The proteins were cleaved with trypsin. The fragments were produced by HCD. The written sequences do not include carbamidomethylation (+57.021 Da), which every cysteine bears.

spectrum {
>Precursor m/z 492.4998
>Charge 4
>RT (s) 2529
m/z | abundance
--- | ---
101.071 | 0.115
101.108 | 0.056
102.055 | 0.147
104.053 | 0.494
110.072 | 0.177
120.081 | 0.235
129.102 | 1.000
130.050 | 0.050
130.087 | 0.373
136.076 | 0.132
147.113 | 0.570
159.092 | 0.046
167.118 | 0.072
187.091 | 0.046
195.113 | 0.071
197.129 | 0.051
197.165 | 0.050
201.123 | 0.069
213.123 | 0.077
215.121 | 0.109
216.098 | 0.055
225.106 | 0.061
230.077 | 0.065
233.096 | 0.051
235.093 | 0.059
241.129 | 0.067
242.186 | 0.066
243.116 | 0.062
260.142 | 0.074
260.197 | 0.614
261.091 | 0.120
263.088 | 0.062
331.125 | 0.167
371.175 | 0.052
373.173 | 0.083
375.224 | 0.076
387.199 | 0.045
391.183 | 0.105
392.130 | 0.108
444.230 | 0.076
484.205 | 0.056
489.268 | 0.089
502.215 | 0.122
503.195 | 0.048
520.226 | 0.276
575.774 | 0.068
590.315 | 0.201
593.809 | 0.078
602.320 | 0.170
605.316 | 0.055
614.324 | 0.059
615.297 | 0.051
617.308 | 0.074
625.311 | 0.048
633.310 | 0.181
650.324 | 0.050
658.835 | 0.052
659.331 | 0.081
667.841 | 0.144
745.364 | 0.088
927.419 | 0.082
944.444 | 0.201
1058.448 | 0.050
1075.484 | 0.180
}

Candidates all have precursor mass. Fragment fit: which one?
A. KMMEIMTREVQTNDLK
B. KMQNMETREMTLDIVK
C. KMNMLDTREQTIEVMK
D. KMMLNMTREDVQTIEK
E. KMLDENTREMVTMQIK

The answer is KMMEIMTREVQTNDLK, option A.

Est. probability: 99%
Peak annotations: 101.071 Imm-Q; 101.108 a1; 102.055 Imm-E; 104.053 Imm-M; 129.102 y1-H2O; 130.087 y1-NH3; 147.113 y1; 187.091 b3-H2O 2+; 216.098 int. TN; 230.077 int. ND; 233.096 int. MT; 235.093 int. MM-CO; 242.186 y2-H2O; 243.116 b2-NH3; 260.142 b2; 260.197 y2; 261.091 int. ME; 263.088 int. MM; 331.125 int. TND; 373.173 b3-H2O; 375.224 y3; 387.199 int. TRE; 391.183 b3; 392.130 int. MME; 489.268 y4; 502.215 b4-H2O; 503.195 b4-NH3; 520.226 b4; 575.774 b9 2+; 590.315 y5; 593.809 y10-NH3 2+; 602.320 y10 2+; 605.316 a5; 615.297 b5-H2O; 625.311 b10 2+; 633.310 b5; 658.835 y11-H2O 2+; 659.331 y11-NH3 2+; 667.841 y11 2+